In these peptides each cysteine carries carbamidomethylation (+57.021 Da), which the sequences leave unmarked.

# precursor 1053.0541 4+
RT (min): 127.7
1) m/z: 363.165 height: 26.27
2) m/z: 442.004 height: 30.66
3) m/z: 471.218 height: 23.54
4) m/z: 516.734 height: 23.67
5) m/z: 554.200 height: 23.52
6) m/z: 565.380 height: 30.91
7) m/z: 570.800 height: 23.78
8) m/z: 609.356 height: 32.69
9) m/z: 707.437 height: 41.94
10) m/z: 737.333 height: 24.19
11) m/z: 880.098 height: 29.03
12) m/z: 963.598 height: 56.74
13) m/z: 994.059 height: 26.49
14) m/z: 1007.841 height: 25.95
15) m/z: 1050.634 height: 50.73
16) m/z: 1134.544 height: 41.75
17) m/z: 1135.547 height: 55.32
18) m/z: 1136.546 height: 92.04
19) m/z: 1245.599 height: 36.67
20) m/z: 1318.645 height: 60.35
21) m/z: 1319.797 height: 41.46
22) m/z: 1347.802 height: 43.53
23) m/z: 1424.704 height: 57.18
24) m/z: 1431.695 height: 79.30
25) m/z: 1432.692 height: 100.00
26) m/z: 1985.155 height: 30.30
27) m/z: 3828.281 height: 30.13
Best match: IRPVVPSTLSPSIPEPSQQLDTEELAPGDRVTYFINDK
Estimated probability: 0.60
Next best: anything else (0.40)
Fragment annotation:
b5 565.380
b9 963.598
b10 1050.634
y23++ 1318.645
a13 1319.797
b13 1347.802
y12 1424.704
y25++ 1431.695

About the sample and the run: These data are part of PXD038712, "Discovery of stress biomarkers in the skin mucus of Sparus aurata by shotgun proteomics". The sample under study is from Sparus aurata. Sample details: material: skin mucus; treatment: hypoxia. Protease: trypsin. MS instrument: Q Exactive.